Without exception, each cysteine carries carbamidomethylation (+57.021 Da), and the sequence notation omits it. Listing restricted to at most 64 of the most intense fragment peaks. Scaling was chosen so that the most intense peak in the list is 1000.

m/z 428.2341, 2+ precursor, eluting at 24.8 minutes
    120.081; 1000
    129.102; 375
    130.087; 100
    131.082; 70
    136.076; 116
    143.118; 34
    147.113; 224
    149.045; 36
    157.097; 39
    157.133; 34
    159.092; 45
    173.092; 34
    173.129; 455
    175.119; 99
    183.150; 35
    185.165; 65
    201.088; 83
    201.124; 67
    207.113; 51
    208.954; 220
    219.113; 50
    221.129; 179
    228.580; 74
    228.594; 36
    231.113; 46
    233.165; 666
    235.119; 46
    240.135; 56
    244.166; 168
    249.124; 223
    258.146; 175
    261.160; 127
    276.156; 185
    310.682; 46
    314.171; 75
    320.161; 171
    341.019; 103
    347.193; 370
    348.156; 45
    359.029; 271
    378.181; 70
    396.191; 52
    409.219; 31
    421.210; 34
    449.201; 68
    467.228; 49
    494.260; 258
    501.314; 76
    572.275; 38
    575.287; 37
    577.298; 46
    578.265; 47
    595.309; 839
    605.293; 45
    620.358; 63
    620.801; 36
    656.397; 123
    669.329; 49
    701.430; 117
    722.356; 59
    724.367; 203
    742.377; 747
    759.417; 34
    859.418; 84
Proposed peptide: IFTFAEK (confidence 0.99)
Modified residues: none; Formula: C42H62N8O11; Calculated monoisotopic mass: 854.4538 Da; Precursor mass error: -0.2 ppm; Protein match: Tyrosine--tRNA ligase, cytoplasmic (YARS1, P54577); Species: Homo sapiens; Order not fixed by the main ion series: none
Peak identities: [(120.081, "immonium F"), (595.309, "y5"), (742.377, "y6"), (233.165, "a2"), (129.102, "y1-18"), (347.193, "y3"), (494.260, "y4"), (147.113, "y1"), (249.124, "int. FT"), (724.367, "y6-18"), (276.156, "y2"), (221.129, "int. FT-28"), (258.146, "y2-18"), (320.161, "int. TFA"), (261.160, "b2"), (130.087, "y1-17"), (201.088, "int. AE"), (378.181, "int. FTF-18"), (449.201, "int. TFAE"), (396.191, "int. FTF"), (219.113, "int. FA"), (467.228, "int. FTFA"), (231.113, "int. FT-18"), (577.298, "y5-18"), (348.156, "int. FAE"), (173.092, "int. AE-28")]

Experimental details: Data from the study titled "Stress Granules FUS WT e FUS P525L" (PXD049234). This sample is of Homo sapiens origin. Sample details: material: stress granule immunoprecipitate; genotype: FUS P525L; treatment: anti-GFP pull-down (GFP-G3BP1); stress: sodium arsenite 0.5 mM. Proteins were cut into peptides with trypsin. Acquisition details: instrument Orbitrap Exploris 480, fragmentation HCD.